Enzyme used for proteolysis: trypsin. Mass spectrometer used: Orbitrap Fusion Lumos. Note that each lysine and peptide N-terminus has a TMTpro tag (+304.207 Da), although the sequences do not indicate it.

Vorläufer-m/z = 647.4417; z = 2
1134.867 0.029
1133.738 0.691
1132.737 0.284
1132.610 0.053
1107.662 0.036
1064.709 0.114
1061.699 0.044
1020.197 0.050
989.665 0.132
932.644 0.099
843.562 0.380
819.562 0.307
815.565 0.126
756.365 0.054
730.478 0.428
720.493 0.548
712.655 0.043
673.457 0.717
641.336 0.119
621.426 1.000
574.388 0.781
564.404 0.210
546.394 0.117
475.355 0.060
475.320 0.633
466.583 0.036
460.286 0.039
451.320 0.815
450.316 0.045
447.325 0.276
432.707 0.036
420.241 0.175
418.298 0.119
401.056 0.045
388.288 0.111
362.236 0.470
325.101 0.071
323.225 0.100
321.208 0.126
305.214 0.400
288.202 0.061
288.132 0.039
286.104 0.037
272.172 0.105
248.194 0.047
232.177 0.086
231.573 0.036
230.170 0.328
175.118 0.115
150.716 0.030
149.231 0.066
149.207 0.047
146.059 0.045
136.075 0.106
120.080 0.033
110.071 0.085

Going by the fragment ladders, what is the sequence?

Taking the precursor at m/z 647.4417 with its charge of 2+, we get a neutral mass of 1292.869 Da.

For the y series, read from the C-terminus and start from water plus a proton (19.018):
y1 451.320: +432.302 = K(+304.21)
y2 564.404: +113.084 = L/I
y3 621.426: +57.022 = G
y4 720.493: +99.067 = V
y5 819.562: +99.069 = V
y6 932.644: +113.082 = L/I
From: last y ion; to: whole peptide (MH+); difference: 361.23 = G with the terminal +304.21

b series, read from the N-terminus, beginning at a proton (1.007):
b1 362.236: +361.229 = G with the terminal +304.21
b2 475.320: +113.084 = L/I
b3 574.388: +99.068 = V
b4 673.457: +99.069 = V
b5 730.478: +57.021 = G
b6 843.562: +113.084 = L/I
Last b ion to MH+ minus water: 432.30 = K(+304.21)

This spectrum was matched to GIVVGIK, which has a computed mass of 1292.868 Da. The masses do not tell L from I, so that choice is not read from the ladders.

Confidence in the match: secure
Fragment matches: 305.214 = intact tag, 362.236 = b1, 447.325 = a2, 451.320 = y1, 475.320 = b2, 546.394 = a3, 564.404 = y2, 574.388 = b3, 621.426 = y3, 673.457 = b4, 720.493 = y4, 730.478 = b5, 815.565 = a6, 819.562 = y5, 843.562 = b6, 932.644 = y6